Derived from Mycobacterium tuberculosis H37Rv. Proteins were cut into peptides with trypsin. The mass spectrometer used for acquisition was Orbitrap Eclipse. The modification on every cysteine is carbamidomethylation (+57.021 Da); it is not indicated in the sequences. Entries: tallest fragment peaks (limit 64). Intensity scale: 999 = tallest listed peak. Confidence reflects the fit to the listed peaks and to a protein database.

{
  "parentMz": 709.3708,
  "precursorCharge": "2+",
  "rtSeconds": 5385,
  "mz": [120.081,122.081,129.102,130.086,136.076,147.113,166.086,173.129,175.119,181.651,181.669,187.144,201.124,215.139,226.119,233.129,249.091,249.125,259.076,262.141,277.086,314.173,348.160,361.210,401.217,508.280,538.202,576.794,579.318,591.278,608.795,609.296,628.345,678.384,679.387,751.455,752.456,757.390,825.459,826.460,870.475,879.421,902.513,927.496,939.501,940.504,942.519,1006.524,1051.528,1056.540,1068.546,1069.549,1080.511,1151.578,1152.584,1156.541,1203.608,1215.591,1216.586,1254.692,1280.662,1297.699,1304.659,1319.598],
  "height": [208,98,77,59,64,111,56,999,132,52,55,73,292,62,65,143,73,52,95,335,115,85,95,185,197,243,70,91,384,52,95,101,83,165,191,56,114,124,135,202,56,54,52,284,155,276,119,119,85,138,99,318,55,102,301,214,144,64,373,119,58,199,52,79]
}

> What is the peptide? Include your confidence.
ITFEGLENIPER
ID confidence: 0.99

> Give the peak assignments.
927.496: y8, 120.081: Imm-F, 401.217: y3, 1203.608: y10, 1056.540: y9, 175.119: y1, 757.390: y6, 628.345: y5, 187.144: a2, 215.139: b2, 870.475: y7, 1304.659: y11
Probable co-eluting peptide: TVM(ox)ENFVAFVDK, 2+, precursor 708.35. Ions: 147.113: y1, 201.124: b2, 262.141: y2, 348.160: b3, 361.210: y3, 508.280: y4, 579.318: y5, 678.384: y6, 825.459: y7, 939.501: y8, 1068.546: y9